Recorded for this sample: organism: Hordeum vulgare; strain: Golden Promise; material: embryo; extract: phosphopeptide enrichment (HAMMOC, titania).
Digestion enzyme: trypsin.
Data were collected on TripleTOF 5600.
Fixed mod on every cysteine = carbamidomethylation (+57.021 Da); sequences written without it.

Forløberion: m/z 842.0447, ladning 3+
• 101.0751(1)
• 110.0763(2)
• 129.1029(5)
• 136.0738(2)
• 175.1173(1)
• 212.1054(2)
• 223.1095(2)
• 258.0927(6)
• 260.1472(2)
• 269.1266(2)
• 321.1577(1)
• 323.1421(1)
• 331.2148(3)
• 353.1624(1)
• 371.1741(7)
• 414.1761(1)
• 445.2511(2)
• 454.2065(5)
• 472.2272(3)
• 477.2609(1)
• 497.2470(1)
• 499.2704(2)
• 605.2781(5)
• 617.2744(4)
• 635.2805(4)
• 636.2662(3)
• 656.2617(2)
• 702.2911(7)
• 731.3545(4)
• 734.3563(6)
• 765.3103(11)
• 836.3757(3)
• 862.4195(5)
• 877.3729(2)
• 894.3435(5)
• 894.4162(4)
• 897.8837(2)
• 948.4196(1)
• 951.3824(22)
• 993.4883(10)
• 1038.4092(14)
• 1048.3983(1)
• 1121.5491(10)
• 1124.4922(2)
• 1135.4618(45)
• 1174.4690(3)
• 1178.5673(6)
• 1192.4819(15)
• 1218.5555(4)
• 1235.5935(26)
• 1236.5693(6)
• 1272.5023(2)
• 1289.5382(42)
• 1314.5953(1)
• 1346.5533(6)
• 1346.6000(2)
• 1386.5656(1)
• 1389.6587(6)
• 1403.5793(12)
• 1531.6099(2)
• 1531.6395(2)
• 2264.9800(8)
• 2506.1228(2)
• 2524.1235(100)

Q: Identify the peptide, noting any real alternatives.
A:
  MKPCLTYVQGGPGPSGECCNGVR (99%)

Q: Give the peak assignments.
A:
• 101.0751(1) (?)
• 110.0763(2) (?)
• 129.1029(5) (?)
• 136.0738(2) (Imm-Y)
• 175.1173(1) (y1)
• 212.1054(2) (?)
• 223.1095(2) (?)
• 258.0927(6) (internal-PC)
• 260.1472(2) (b2)
• 269.1266(2) (internal-GGPG)
• 321.1577(1) (?)
• 323.1421(1) (?)
• 331.2148(3) (?)
• 353.1624(1) (?)
• 371.1741(7) (internal-PCL)
• 414.1761(1) (?)
• 445.2511(2) (y4)
• 454.2065(5) (?)
• 472.2272(3) (?)
• 477.2609(1) (?)
• 497.2470(1) (b8²⁺)
• 499.2704(2) (internal-KPCL)
• 605.2781(5) (y5)
• 617.2744(4) (?)
• 635.2805(4) (internal-PCLTY)
• 636.2662(3) (y12-H2O²⁺)
• 656.2617(2) (?)
• 702.2911(7) (y14²⁺)
• 731.3545(4) (b6)
• 734.3563(6) (internal-PCLTYV)
• 765.3103(11) (y6)
• 836.3757(3) (p-NH3³⁺)
• 862.4195(5) (?)
• 877.3729(2) (?)
• 894.3435(5) (y7)
• 894.4162(4) (b7)
• 897.8837(2) (?)
• 948.4196(1) (?)
• 951.3824(22) (y8)
• 993.4883(10) (b8)
• 1038.4092(14) (y9)
• 1048.3983(1) (?)
• 1121.5491(10) (b9)
• 1124.4922(2) (y21-NH3²⁺)
• 1135.4618(45) (y10)
• 1174.4690(3) (y11-H2O)
• 1178.5673(6) (b10)
• 1192.4819(15) (y11)
• 1218.5555(4) (b11-NH3)
• 1235.5935(26) (b11)
• 1236.5693(6) (?)
• 1272.5023(2) (y12-NH3)
• 1289.5382(42) (y12)
• 1314.5953(1) (?)
• 1346.5533(6) (y13)
• 1346.6000(2) (?)
• 1386.5656(1) (y14-NH3)
• 1389.6587(6) (b13)
• 1403.5793(12) (y14)
• 1531.6099(2) (?)
• 1531.6395(2) (y15)
• 2264.9800(8) (y21)
• 2506.1228(2) (?)
• 2524.1235(100) (p)

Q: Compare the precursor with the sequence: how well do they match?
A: Calculation gives m/z 842.0448, hence an error of -0.2 ppm.

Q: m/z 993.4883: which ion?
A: The signal at m/z 993.4883 is annotated b8: the first 8 residues (MKPCLTYV), charge 1+.